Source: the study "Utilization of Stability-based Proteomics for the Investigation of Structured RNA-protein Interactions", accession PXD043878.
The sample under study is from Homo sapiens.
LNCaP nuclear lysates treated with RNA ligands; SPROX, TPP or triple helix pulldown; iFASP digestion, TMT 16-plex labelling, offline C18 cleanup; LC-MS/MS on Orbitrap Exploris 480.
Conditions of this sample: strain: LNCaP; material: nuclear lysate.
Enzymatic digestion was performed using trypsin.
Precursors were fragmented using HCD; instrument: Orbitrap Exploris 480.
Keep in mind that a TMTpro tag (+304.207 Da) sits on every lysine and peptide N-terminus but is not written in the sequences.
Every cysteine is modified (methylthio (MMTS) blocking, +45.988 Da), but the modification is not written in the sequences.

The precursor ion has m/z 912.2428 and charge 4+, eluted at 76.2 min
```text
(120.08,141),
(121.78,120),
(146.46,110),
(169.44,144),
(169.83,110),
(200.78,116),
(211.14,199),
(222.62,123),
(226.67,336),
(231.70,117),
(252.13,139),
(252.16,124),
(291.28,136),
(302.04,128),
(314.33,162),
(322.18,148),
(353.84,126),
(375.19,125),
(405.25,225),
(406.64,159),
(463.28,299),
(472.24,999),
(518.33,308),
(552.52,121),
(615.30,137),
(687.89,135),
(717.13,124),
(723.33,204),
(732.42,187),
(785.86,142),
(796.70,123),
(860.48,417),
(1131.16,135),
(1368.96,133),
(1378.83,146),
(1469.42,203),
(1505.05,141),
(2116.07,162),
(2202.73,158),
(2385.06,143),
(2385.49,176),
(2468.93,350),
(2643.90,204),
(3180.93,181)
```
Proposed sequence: ASPATQPPPLLPPSATGPDATVGGPAPTPLLPPSAT (confidence 0.60); or another sequence or form (confidence 0.40)
Marked peaks: 375.19 y4, 405.25 int PPPL, 463.28 b2, 472.24 y5, 518.33 int PPPLL, 732.42 b5, 860.48 b6